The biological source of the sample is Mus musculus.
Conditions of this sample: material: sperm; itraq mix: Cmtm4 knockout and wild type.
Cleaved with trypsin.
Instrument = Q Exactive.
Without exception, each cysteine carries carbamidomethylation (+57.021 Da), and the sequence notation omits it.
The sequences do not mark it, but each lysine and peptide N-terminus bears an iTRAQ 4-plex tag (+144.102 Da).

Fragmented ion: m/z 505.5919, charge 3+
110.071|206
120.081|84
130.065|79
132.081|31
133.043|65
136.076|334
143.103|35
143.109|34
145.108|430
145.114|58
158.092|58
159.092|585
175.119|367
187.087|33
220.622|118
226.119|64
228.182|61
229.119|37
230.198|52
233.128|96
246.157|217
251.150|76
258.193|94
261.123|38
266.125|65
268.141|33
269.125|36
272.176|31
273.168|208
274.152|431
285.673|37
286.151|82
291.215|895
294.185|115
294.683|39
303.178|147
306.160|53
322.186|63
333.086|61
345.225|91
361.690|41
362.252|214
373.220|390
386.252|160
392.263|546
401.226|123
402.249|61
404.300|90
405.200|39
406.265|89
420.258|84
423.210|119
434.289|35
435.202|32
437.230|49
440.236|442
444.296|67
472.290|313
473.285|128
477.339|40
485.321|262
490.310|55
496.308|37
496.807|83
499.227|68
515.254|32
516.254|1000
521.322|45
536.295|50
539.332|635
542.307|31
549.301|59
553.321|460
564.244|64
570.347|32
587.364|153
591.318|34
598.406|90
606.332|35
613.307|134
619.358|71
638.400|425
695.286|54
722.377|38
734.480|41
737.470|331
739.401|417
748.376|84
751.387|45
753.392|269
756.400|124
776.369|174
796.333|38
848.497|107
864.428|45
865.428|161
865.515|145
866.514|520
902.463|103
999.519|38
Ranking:
1) QQDPYWLHQR	99%
Modified residues: only the fixed ones
Monoisotopic mass: 1513.7548 Da
Precursor mass error: -0.6 ppm
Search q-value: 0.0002
Specificity: one end was not made by the enzyme
Residues whose order the peaks leave open: none
Fragment assignments: y1 +R = 175.12, y2 +Q = 303.18, y3 +H = 440.24, y3++ = 220.62, y4 +L = 553.32, y5 +W = 739.40, y6 +Y = 902.46, y7 +P = 999.52, b1 +Q = 273.17, b2 +Q = 401.23, b3 +D = 516.25, b4 +P = 613.31, b5 +Y = 776.37, y1-NH3 = 158.09, y2-NH3 = 286.15, y3-NH3 = 423.21, y4-NH3 = 536.30, y5-NH3 = 722.38, y5-NH3++ = 361.69, b3-NH3 = 499.23, a5 = 748.38, int. WLH = 437.23, imm. H = 110.07, imm. Y = 136.08, imm. W = 159.09, tag ion = 145.11